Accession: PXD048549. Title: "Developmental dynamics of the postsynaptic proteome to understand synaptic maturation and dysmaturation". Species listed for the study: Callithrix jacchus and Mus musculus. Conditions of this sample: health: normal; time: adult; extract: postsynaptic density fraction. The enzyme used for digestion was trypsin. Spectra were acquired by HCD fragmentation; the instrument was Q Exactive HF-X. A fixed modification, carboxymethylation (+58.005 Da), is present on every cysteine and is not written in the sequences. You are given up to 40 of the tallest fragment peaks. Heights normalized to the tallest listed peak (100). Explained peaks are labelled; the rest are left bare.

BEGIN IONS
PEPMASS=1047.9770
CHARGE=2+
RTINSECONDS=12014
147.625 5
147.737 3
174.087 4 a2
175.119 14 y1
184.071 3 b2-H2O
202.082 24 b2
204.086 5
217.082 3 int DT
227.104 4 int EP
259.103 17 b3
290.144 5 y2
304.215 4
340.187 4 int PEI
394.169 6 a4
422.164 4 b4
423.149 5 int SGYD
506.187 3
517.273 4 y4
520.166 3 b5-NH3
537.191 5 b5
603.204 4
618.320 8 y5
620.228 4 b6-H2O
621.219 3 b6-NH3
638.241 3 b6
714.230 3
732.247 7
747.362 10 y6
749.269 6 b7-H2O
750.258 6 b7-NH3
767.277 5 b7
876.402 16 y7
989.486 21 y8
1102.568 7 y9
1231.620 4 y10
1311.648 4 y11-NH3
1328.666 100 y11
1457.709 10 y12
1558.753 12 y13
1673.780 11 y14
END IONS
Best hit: NSGYDTEPEIIEETNIDR, 0.99
Chemical formula: C87H135N23O37; Calculated monoisotopic mass: 2093.9389 Da; Precursor error: +0.3 ppm; Matched intensity: 91%; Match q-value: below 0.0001; From protein: KIAA1549 like (KIAA1549L, A0A5F4WJC1); Residues: 1802-1819; Neutral mass: 2093.939 Da